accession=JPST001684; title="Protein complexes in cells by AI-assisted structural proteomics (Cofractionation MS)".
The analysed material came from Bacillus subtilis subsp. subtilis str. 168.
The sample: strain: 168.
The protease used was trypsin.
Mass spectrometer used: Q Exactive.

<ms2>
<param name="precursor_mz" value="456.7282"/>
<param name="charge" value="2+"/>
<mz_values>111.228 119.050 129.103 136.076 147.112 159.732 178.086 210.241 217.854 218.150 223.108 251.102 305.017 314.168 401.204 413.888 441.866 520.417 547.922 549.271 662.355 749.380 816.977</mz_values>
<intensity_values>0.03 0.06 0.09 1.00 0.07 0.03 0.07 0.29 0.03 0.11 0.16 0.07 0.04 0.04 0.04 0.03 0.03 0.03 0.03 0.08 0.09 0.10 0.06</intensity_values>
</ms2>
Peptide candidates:
  YSIEAMAK, 0.99
Chemical formula: C40H65N9O13S
Monoisotopic mass: 911.4423 Da
Error: -0.4 ppm
Explained intensity: 71%
Bonds covered: 5 of 7
Source protein: Flotillin-like protein FloT (floT, O32076)
Measured neutral mass: 911.442 Da
Order taken from the database: E4-M6
Fragment annotation:
* 129.10 = y1-H2O
* 136.08 = imm(Y)
* 147.11 = y1
* 218.15 = y2
* 223.11 = a2
* 251.10 = b2
* 314.17 = IEA internal
* 401.20 = SIEA internal
* 549.27 = y5
* 662.36 = y6
* 749.38 = y7